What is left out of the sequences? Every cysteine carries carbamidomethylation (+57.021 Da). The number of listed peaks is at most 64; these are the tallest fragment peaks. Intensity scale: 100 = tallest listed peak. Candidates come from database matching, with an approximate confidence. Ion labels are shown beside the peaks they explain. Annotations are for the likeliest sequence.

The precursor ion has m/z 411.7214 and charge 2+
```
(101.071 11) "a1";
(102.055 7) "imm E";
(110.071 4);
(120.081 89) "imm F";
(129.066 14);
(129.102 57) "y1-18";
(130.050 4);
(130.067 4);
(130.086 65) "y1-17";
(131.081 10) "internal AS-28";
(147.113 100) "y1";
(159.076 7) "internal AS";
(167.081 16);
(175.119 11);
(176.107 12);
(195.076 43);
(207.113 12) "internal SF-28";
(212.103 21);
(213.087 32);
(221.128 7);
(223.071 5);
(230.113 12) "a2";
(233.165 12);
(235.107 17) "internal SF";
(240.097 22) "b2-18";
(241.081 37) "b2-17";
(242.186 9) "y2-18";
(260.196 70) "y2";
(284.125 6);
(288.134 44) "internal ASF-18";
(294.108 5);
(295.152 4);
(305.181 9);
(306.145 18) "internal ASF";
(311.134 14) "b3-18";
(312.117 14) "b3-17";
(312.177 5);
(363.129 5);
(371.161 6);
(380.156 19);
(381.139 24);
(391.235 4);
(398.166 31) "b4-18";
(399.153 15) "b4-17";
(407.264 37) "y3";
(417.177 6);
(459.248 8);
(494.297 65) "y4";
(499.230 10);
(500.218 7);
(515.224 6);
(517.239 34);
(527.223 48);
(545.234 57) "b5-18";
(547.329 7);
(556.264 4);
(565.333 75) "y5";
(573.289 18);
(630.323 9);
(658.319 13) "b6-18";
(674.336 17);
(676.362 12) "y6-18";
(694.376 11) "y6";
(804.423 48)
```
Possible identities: {"QEASFLK": "confident"}
Monoisotopic mass: 821.4283 Da | Precursor error: -0.1 ppm | Explained intensity: 66% | Residues the ladder does not order: none

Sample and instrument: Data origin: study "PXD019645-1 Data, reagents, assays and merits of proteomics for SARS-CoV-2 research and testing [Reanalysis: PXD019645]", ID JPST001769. Proteins were cut into peptides with trypsin. Instrument of acquisition: Orbitrap Fusion Lumos.